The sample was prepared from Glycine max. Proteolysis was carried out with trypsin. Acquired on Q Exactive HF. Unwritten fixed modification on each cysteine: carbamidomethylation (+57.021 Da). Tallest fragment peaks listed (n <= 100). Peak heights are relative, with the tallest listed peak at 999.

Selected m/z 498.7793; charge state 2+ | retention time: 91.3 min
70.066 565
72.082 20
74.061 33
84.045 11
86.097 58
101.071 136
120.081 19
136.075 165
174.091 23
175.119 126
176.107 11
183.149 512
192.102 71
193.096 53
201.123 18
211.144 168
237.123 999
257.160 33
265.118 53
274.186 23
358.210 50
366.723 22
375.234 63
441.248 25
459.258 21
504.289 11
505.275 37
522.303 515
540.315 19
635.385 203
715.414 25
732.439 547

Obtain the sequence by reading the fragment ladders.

The precursor m/z of 498.7793 at charge 2+ translates to a neutral mass of 995.544 Da.

y ladder, starting at 19.018 for water plus a proton, read from the C-terminus:
y1 175.119: +156.101 = R
y2 274.186: +99.067 = V
y3 375.234: +101.048 = T
y4 522.303: +147.069 = F
y5 635.385: +113.082 = L/I
y6 732.439: +97.054 = P
Delta (MH+ - last y): 264.11 = a gap that may be T + Y (this step gives no order)

Combined: {264.11}PLFTVR. These steps give only the mass of each gap. Mass does not tell L from I, so L stands for either.

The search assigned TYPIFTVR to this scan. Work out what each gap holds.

TY weighs 264.111, for the gap of 264.11.
Its calculated mass is 995.544 Da, and the precursor gives 995.544.

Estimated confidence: confident
Interpreted peaks: 237.123 (a2+), 70.066 (immonium P), 732.439 (y6+), 522.303 (y4+), 183.149 (internal-PI-CO), 635.385 (y5+), 211.144 (internal-PI), 136.075 (immonium Y), 175.119 (y1+), 375.234 (y3+), 86.097 (immonium L/I), 265.118 (b2+), 358.210 (y3-NH3+), 505.275 (y4-NH3+), 74.061 (a1+), 257.160 (y2-NH3+), 715.414 (y6-NH3+), 274.186 (y2+), 366.723 (y6++), 459.258 (internal-PIFT), 72.082 (immonium V), 120.081 (immonium F), 201.123 (internal-TV), 504.289 (y4-H2O+)